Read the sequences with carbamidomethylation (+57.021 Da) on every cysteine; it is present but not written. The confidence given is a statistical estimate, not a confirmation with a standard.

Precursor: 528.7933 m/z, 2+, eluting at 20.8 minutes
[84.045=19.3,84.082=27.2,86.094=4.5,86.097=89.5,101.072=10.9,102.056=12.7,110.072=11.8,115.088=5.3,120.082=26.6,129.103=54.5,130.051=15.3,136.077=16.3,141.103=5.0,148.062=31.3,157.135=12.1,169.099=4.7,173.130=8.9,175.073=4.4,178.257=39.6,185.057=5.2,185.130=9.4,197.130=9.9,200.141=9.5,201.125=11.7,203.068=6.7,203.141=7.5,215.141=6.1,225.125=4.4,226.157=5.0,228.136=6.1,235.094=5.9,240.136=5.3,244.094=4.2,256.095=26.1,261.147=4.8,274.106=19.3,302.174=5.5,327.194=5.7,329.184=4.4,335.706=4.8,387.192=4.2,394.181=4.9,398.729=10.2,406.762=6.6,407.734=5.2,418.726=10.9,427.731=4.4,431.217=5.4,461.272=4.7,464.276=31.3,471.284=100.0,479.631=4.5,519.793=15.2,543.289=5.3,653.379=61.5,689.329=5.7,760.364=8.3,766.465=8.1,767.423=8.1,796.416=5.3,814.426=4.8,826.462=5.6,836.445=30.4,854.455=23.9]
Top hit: DSAIPRRLE
Confidence: 99%
Other contenders: none found
Chemical formula: C44H77N15O15; Calculated mass: 1055.5724 Da; Mass error: -0.3 ppm; Intensity explained: 49%; Bonds covered: 6 of 8; Measured neutral mass: 1055.572 Da; Residues whose order the peaks leave open: P5-R7
Fragment ions: [(84.045, "imm(E-H2O)"), (86.097, "imm(L/I)"), (102.056, "imm(E)"), (130.051, "y1-H2O"), (148.062, "y1"), (157.135, "int. AI-CO"), (175.073, "a2"), (185.057, "b2-H2O"), (185.130, "int. AI"), (203.068, "b2"), (256.095, "b3-H2O"), (261.147, "y2"), (274.106, "b3"), (327.194, "y5-NH3 2+"), (335.706, "y5 2+"), (387.192, "b4"), (398.729, "b7 2+"), (471.284, "y8 2+"), (519.793, "precursor-H2O 2+"), (653.379, "y5-NH3"), (766.465, "y6-NH3")]

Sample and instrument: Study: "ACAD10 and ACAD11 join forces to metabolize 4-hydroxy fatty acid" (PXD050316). The sample analysed here came from Homo sapiens. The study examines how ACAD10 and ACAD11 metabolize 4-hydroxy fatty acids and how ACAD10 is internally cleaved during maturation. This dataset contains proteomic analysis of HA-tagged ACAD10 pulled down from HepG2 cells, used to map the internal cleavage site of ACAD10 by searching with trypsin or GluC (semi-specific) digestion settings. Proteins were cut into peptides with Glu-C. For these measurements the instrument was Orbitrap Fusion Lumos and fragmentation was done by HCD.